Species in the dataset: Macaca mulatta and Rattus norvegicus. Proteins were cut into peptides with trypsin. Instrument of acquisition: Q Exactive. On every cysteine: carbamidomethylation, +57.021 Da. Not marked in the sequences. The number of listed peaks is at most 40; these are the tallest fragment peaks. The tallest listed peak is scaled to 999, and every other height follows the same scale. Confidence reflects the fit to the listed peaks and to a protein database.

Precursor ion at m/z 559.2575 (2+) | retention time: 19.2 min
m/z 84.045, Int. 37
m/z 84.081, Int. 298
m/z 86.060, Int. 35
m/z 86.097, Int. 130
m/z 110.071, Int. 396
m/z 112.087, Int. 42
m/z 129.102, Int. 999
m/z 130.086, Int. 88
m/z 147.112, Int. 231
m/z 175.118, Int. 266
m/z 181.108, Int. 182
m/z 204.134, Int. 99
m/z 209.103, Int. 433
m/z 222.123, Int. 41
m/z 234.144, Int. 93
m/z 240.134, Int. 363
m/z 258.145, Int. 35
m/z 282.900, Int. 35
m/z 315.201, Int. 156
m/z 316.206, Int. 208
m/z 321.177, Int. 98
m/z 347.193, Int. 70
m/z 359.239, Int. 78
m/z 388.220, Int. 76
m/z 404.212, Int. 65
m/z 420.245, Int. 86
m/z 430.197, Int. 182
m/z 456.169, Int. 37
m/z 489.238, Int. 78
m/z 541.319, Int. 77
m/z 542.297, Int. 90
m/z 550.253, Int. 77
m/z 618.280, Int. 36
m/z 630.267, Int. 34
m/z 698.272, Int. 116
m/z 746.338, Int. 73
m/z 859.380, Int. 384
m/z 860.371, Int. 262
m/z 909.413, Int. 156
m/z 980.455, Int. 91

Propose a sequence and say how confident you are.
1) HATADSDVSSK - 0.99

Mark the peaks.
immonium K-17 = 84.08 | immonium H = 110.07 | y1-18 = 129.10 | y1-17 = 130.09 | y1 = 147.11 | a2 = 181.11 | b2 = 209.10 | y2 = 234.14 | y3 = 321.18 | y4 = 420.25 | p-18^2 = 550.25 | b7 = 698.27 | y9 = 909.41 | y10 = 980.46

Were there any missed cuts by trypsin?
There are none.

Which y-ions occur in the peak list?
y1, y2, y3, y4, y9 and y10.

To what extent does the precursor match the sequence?
The error is -3.8 ppm, given a calculated m/z of 559.2596.

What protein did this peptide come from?
BTB/POZ domain-containing protein 8 (C1H1orf146, A0A5F8A6B3, Macaca mulatta), residues 1361 to 1371; the same sequence is also encoded elsewhere (other genes: 2).